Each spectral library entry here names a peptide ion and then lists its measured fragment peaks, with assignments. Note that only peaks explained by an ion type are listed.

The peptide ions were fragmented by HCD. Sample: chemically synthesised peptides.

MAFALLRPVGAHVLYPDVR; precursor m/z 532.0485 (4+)
641.703/999 (y17+++);
665.382/845 (y18+++);
274.187/270 (y2);
175.090/258 (a2);
592.680/213 (y16+++);
762.413/198 (y6);
203.085/197 (b2);
120.081/156 (immonium F);
861.482/143 (y7);
486.267/111 (y4);
649.330/111 (y5);
569.001/104 (y15+++);
104.053/73 (immonium M);
632.852/53 (b12++);
661.864/50 (y12++);
136.076/48 (immonium Y);
110.071/45 (immonium H);
350.153/38 (b3)
Reliability: confident, 99%

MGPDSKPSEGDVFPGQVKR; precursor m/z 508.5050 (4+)
461.489/999 (y17++++);
633.990/969 (y18+++);
461.739/950 (y17++++ 13C);
614.983/419 (y17+++);
684.416/131 (y6);
475.995/125 (y18++++ 13C);
475.745/125 (y18++++);
342.711/117 (y6++);
504.501/117 (prec-NH3++++ 13C);
504.250/107 (prec-NH3++++);
189.069/87 (b2);
544.290/61 (y15+++);
708.366/58 (y13++);
582.632/54 (y16+++);
120.081/51 (immonium F);
504.004/50 (prec-H2O++++);
416.245/49 (y7++);
472.581/37 (y13+++);
465.780/30 (y8++);
600.760/29 (b12++);
161.075/23 (a2);
401.148/21 (b4);
551.228/20 (b11++);
587.363/19 (y5)
Reliability: confident, 99%

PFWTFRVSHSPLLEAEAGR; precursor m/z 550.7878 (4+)
566.631/999 (b14+++);
546.535/894 (prec-NH3++++);
728.380/855 (b12++);
632.298/836 (y6);
546.286/806 (prec-H2O++++);
485.923/764 (b12+++);
503.256/724 (y5);
523.617/498 (b13+++);
432.219/443 (y4);
590.309/359 (y11++);
623.311/359 (b10++);
784.923/348 (b13++);
745.384/337 (y7);
849.443/312 (b14++);
303.177/301 (y3);
478.265/299 (y9++);
652.674/285 (y17+++);
701.698/177 (y18+++);
227.175/150 (internal-LL);
252.133/143 (y5++);
232.140/125 (y2);
884.968/123 (b15++);
373.195/122 (y7++);
199.181/114 (internal-LL-CO);
579.797/108 (b9++);
217.133/107 (a2)
Reliability: confident, 99%